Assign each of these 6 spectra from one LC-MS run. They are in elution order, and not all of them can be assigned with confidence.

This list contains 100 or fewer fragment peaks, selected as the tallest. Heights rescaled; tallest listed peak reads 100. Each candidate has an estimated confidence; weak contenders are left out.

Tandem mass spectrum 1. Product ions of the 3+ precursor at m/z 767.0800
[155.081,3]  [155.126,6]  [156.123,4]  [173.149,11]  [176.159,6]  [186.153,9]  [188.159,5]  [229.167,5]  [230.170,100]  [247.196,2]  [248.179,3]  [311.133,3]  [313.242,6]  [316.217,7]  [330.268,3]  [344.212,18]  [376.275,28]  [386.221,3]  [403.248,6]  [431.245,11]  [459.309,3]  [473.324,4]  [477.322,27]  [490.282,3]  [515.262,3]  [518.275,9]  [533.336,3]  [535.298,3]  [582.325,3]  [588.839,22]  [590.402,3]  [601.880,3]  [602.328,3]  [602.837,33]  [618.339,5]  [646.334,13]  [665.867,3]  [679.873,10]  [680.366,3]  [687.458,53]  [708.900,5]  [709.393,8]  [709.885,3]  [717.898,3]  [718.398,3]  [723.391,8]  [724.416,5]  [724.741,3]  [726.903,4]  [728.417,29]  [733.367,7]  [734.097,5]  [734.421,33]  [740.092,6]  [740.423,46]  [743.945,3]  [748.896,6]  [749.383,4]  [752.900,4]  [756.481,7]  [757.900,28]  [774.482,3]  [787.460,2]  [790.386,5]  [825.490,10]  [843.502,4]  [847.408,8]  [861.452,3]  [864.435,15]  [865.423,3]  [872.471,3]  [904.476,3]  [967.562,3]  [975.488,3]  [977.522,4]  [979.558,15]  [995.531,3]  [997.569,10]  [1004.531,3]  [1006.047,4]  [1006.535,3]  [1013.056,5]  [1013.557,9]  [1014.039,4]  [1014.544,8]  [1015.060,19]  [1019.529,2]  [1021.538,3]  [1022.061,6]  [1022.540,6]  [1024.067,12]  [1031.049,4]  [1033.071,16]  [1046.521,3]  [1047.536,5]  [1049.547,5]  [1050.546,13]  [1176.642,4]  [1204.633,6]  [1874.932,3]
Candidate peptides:
1. (tmt)-NSSQSGGK(tmt)PGSS(ph)PITK(tmt) - probable, 95%
Explained intensity: 47%
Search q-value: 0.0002
Measured neutral mass: 2298.218 Da
Assignments: 376.28 y1 +K(tmt), 477.32 y2 +T, 590.40 y3 +I, 687.46 y4 +P, 344.21 b1 +(tmt)-N, 431.25 b2 +S, 518.28 b3 +S, 646.33 b4 +Q, 733.37 b5 +S, 790.39 b6 +G, 847.41 b7 +G, 602.84 b8 2+ +K(tmt), 679.87 b10 2+ +PG, 723.39 b11 2+ +S, 459.31 y2-H2O, 756.48 y5-H3PO4, 718.40 y9-NH3 2+, 757.90 b12-H3PO4 2+, 316.22 a1, 403.25 a2, 490.28 a3, 618.34 a4, 734.42 prec-H3PO4 3+, 230.17 whole tag

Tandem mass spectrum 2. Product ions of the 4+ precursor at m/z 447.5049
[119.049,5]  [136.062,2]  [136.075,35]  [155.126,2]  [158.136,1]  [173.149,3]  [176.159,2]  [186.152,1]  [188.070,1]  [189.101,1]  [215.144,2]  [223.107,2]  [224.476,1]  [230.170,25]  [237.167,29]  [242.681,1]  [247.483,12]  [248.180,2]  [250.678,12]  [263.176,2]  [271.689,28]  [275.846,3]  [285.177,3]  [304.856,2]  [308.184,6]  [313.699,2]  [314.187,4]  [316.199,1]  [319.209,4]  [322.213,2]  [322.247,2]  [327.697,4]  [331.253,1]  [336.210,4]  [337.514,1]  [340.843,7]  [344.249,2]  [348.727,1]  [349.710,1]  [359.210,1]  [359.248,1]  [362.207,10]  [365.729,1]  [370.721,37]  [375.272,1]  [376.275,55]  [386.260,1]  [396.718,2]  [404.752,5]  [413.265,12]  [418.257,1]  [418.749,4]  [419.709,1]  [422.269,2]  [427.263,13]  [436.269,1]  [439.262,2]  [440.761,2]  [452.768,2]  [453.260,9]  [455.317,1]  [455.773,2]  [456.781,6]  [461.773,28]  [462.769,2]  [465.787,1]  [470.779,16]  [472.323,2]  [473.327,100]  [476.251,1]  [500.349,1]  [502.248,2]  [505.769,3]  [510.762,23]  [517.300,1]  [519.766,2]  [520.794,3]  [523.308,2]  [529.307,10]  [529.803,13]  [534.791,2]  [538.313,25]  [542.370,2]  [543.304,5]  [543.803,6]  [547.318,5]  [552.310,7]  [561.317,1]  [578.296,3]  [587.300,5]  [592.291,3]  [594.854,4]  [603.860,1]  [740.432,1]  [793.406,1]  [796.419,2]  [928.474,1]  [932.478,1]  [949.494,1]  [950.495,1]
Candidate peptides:
1. (tmt)-RRES(ph)LSYIPK(tmt) - secure, 99%
Explained intensity: 57%
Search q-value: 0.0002
Measured neutral mass: 1785.990 Da
Assignments: 376.28 y1 +K(tmt), 473.33 y2 +P, 237.17 y2 2+, 542.37 b2 +(tmt)-RR, 271.69 b2 2+, 336.21 b3 2+ +E, 224.48 b3 3+, 419.71 b4 2+ +S(ph), 476.25 b5 2+ +L, 519.77 b6 2+ +S, 359.25 y1-NH3, 455.32 y2-H2O, 263.18 b2-NH3 2+, 327.70 b3-NH3 2+, 740.43 b4-H3PO4, 370.72 b4-H3PO4 2+, 427.26 b5-H3PO4 2+, 470.78 b6-H3PO4 2+, 510.76 b6-H2O 2+, 552.31 b7-H3PO4 2+, 592.29 b7-H2O 2+, 136.08 imm(Y), 230.17 whole tag

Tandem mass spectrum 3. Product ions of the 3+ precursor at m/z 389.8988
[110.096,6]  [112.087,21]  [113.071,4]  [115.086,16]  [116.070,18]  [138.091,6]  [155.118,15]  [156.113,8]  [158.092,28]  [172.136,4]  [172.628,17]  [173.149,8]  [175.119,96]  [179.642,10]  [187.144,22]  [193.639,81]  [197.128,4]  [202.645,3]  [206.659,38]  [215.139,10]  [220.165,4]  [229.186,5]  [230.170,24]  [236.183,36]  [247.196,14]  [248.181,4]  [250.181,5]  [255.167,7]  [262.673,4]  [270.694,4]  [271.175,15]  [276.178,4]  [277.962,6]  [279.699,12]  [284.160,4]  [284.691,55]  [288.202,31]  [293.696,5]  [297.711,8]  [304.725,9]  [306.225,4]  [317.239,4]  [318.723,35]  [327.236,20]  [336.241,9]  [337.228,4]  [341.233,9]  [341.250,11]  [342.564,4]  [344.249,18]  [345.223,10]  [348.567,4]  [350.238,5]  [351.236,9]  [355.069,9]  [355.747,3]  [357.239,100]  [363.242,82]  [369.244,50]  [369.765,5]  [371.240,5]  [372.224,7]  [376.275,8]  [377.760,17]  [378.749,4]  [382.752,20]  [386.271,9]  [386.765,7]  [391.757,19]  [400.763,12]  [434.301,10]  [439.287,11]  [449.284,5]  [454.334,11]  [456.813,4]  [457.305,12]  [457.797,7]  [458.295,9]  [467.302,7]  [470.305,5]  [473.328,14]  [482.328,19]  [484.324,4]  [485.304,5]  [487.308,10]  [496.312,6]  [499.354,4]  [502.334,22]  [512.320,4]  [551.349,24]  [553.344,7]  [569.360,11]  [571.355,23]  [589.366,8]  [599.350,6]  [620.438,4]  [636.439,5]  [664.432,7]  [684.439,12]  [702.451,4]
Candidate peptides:
1. (tmt)-RLS(ph)LTLR - secure, 98%
Explained intensity: 41%
Measured neutral mass: 1166.675 Da
Assignments: 175.12 y1 +R, 288.20 y2 +L, 502.33 y4 +LT, 386.27 b1 +(tmt)-R, 193.64 b1 2+, 499.35 b2 +L, 250.18 b2 2+, 158.09 y1-NH3, 271.18 y2-NH3, 371.24 y3-H2O, 372.22 y3-NH3, 484.32 y4-H2O, 485.30 y4-NH3, 571.36 y5-H3PO4, 684.44 y6-H3PO4, 482.33 b2-NH3, 284.69 b3-H3PO4 2+, 341.23 b4-H3PO4 2+, 391.76 b5-H3PO4 2+, 357.24 prec-H3PO4 3+, 112.09 imm(R-NH3), 230.17 whole tag

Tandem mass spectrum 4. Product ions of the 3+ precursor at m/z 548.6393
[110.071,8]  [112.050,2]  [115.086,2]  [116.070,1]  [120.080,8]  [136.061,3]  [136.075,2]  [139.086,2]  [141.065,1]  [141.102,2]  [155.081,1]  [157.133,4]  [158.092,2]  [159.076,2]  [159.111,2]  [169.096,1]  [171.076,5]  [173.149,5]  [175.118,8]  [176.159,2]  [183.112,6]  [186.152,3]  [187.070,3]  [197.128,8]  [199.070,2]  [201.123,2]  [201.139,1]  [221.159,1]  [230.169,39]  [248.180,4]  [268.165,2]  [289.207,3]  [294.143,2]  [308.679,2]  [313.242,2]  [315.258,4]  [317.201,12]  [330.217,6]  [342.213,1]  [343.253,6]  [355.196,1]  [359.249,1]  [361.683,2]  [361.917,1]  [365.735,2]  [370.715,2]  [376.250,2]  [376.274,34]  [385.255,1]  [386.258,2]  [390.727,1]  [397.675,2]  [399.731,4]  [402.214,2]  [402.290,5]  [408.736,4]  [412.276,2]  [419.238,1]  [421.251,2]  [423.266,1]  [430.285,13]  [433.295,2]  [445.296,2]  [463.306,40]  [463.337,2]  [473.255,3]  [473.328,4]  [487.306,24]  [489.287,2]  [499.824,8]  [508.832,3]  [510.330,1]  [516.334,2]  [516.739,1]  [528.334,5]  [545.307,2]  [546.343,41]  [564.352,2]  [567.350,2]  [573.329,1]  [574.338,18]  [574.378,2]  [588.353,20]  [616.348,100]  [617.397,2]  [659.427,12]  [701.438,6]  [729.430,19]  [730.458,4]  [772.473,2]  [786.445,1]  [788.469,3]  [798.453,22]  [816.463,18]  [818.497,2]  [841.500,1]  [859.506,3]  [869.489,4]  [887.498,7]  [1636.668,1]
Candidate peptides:
1. (tmt)-SLGEISALT(ph)SK(tmt) - secure, 99%
Explained intensity: 70%
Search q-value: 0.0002
Measured neutral mass: 1642.896 Da
Assignments: 376.27 y1 +K(tmt), 463.31 y2 +S, 317.20 b1 +(tmt)-S, 430.29 b2 +L, 487.31 b3 +G, 616.35 b4 +E, 729.43 b5 +I, 816.46 b6 +S, 887.50 b7 +A, 359.25 y1-NH3, 445.30 y2-H2O, 546.34 y3-H3PO4, 659.43 y4-H3PO4, 330.22 y4-H3PO4 2+, 730.46 y5-H3PO4, 365.74 y5-H3PO4 2+, 412.28 b2-H2O, 798.45 b6-H2O, 869.49 b7-H2O, 289.21 a1, 402.29 a2, 588.35 a4, 701.44 a5, 788.47 a6, 859.51 a7, 141.07 int(SA-H2O), 159.08 int(SA), 183.11 int(IS-H2O), 187.07 int(GE), 201.12 int(IS), 230.17 whole tag

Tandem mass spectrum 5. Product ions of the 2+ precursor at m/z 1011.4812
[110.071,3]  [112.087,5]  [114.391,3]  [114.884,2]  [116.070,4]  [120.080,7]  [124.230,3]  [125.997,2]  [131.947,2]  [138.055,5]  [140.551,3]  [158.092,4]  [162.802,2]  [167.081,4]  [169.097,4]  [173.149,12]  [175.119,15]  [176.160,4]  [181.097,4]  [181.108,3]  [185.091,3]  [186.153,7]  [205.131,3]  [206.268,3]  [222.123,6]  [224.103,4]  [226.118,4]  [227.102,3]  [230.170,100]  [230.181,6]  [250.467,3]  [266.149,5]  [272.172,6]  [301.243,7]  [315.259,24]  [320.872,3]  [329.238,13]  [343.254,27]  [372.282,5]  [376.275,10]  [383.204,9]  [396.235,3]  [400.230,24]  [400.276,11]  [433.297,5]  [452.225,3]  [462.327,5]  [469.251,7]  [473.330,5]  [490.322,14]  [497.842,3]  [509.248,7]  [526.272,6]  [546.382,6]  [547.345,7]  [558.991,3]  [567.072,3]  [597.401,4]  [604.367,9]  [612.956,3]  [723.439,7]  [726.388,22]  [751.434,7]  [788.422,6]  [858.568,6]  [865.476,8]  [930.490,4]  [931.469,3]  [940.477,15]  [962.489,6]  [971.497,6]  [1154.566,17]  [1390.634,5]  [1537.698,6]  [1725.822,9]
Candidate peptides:
1. (tmt)-LFGGFNSSDTVTS(ph)PQR - probable, 90%
Explained intensity: 50%
Measured neutral mass: 2020.948 Da
Assignments: 175.12 y1 +R, 400.23 y3 +PQ, 343.25 b1 +(tmt)-L, 490.32 b2 +F, 547.35 b3 +G, 604.37 b4 +G, 751.43 b5 +F, 865.48 b6 +N, 1154.57 b9 +SSD, 158.09 y1-NH3, 383.20 y3-NH3, 469.25 y4-H3PO4, 315.26 a1, 462.33 a2, 723.44 a5, 962.49 prec-H3PO4 2+, 112.09 imm(R-NH3), 120.08 imm(F), 230.17 whole tag

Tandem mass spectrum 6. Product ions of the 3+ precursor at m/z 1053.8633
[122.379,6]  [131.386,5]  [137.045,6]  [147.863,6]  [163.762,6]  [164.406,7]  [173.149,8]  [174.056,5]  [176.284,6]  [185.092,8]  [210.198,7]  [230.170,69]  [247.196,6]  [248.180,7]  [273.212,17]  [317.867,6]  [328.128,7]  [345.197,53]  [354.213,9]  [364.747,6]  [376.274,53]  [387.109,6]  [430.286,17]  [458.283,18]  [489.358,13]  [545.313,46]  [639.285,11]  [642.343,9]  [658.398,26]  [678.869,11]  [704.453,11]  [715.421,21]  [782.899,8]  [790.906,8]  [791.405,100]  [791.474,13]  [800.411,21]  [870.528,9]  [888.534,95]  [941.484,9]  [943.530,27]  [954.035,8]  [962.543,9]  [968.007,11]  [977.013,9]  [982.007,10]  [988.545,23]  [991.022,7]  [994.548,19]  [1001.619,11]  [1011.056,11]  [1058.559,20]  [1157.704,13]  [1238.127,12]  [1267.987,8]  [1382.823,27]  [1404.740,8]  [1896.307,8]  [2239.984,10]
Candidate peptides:
1. (tmt)-DLSLGLDDS(ph)RTNT(ph)PQGVLPSSQLK(tmt) - favoured, 80%
2. (tmt)-DLSLGLDDS(ph)RT(ph)NTPQGVLPSSQLK(tmt) - outside chance, 10%
3. (tmt)-DLSLGLDDSRT(ph)NT(ph)PQGVLPSSQLK(tmt) - outside chance, 5%
The doubt is over which residue is modified.
Measured neutral mass: 3158.568 Da
Assignments under the best match: 376.27 y1 +K(tmt), 489.36 y2 +L, 704.45 y4 +SQ, 791.47 y5 +S, 888.53 y6 +P, 1001.62 y7 +L, 1157.70 y9 +GV, 1382.82 y11 +PQ, 968.01 y15 2+, 345.20 b1 +(tmt)-D, 458.28 b2 +L, 545.31 b3 +S, 658.40 b4 +L, 715.42 b5 +G, 943.53 b7 +LD, 1058.56 b8 +D, 870.53 y6-H2O, 642.34 b10-H3PO4 2+, 430.29 a2, 185.09 int(PS), 230.17 whole tag

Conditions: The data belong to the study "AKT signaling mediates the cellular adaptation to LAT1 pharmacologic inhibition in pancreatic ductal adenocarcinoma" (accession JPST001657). This one is from Homo sapiens. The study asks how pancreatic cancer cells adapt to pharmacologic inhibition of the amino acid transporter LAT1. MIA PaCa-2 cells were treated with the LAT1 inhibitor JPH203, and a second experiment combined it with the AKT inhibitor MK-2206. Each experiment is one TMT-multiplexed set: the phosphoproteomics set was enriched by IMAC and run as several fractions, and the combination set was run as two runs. Digestion of the proteins employed trypsin. The mass spectrometer used for acquisition was Q Exactive.